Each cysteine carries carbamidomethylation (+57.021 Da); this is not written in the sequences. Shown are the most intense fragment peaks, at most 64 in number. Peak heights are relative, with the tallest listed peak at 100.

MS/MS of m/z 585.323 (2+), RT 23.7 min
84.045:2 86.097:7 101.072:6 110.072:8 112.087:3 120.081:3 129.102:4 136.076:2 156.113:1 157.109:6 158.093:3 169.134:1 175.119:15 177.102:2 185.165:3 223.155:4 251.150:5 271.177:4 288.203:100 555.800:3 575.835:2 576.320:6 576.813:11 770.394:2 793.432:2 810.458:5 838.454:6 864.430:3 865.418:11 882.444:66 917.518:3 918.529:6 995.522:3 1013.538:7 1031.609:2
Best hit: RPGGTGGLADLR, fairly confident
Modifications: none | Chemical formula: C48H84N18O16 | Explained intensity: 77% | Cleavages seen: 3 of 11 | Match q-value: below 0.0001 | Taxon: Frankia alni | Observed mass: 1168.631 Da | Order not shown by the fragments: P2-D10
Identified fragments:
y1+	175.12
y2+	288.20
y11+	1013.54
b10+	882.44
b11+	995.52
y1-H2O+	157.11
y1-NH3+	158.09
y2-NH3+	271.18
b10-H2O+	864.43
b10-NH3+	865.42
parent-H2O++	576.32
parent-NH3++	576.81
immonium L/I	86.10
immonium R-NH3	112.09

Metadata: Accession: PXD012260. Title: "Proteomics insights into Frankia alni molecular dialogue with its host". Material from Frankia alni ACN14a was analysed. Protease for the digest: trypsin. Source instrument: Q Exactive.